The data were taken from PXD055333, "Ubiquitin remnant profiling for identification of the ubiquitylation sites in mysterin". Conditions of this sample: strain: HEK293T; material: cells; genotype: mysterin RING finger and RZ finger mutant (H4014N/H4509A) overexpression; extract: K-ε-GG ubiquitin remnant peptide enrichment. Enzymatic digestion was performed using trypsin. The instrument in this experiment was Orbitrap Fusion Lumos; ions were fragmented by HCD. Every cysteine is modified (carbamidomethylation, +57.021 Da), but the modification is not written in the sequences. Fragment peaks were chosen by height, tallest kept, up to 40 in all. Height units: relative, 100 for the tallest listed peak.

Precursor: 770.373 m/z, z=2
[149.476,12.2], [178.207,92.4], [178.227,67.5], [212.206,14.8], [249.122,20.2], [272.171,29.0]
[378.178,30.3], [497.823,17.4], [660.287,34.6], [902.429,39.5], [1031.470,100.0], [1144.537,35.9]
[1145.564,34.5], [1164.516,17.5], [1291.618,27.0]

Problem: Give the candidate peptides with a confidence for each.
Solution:
1. FTFIEK(gg)CNNPR (confidence 99%)

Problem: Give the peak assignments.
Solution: 1031.470 [y7+] | 902.429 [y6+] | 1144.537 [y8+] | 660.287 [y5+] | 378.178 [b3-H2O+] | 272.171 [y2+] | 1291.618 [y9+] | 249.122 [b2+]

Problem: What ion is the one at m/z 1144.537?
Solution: m/z 1144.537, ion y8+, the last 8 residues (IEKCNNPR), charge 1+.

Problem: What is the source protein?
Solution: T-complex protein 1 subunit zeta (CCT6A, P40227), residues 360 to 370.